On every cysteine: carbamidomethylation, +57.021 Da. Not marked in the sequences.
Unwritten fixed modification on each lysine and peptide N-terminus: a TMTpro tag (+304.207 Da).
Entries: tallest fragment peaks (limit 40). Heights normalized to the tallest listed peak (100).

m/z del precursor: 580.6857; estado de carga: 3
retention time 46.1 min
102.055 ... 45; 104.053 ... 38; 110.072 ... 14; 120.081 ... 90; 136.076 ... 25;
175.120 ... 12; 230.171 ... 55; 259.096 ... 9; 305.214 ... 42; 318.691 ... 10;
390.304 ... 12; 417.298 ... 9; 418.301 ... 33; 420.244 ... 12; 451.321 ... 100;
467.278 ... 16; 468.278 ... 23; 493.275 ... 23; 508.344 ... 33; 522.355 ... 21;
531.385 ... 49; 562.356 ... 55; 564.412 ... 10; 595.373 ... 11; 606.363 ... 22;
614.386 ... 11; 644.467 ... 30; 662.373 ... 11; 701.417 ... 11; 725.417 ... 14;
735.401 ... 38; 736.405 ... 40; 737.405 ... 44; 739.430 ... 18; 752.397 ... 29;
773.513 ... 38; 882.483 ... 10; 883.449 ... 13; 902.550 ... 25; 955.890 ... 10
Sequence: LLLEEVGSSGK - 0.99
Mods: only the fixed ones; Formula: C65[13C]14H136N14[15N]4O24; Monoisotopic mass: 1739.0326 Da; Intensity explained: 39%; Backbone bonds with an ion: 9 of 10; Protein match: Double zinc ribbon and ankyrin repeat-containing protein 1 (Dzank1, Q8C008); Organism: Mus musculus; Precursor neutral mass: 1739.035 Da; Residues the ladder does not order: G7-S8
Identified fragments:
102.055 ... 45 E immonium; 104.053 ... 38 n/a; 110.072 ... 14 n/a; 120.081 ... 90 n/a; 136.076 ... 25 n/a;
175.120 ... 12 n/a; 230.171 ... 55 n/a; 259.096 ... 9 n/a; 305.214 ... 42 cleaved tag; 318.691 ... 10 n/a;
390.304 ... 12 a1; 417.298 ... 9 n/a; 418.301 ... 33 b1; 420.244 ... 12 n/a; 451.321 ... 100 y1;
467.278 ... 16 n/a; 468.278 ... 23 n/a; 493.275 ... 23 n/a; 508.344 ... 33 y2; 522.355 ... 21 n/a;
531.385 ... 49 b2; 562.356 ... 55 n/a; 564.412 ... 10 n/a; 595.373 ... 11 y3; 606.363 ... 22 n/a;
614.386 ... 11 n/a; 644.467 ... 30 b3; 662.373 ... 11 n/a; 701.417 ... 11 n/a; 725.417 ... 14 n/a;
735.401 ... 38 n/a; 736.405 ... 40 n/a; 737.405 ... 44 n/a; 739.430 ... 18 y5; 752.397 ... 29 n/a;
773.513 ... 38 b4; 882.483 ... 10 n/a; 883.449 ... 13 n/a; 902.550 ... 25 b5; 955.890 ... 10 n/a

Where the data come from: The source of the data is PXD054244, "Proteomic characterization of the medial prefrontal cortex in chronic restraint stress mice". Sample source (organism): Mus musculus. The peptides result from digestion with trypsin. Instrument used: Orbitrap Fusion Lumos.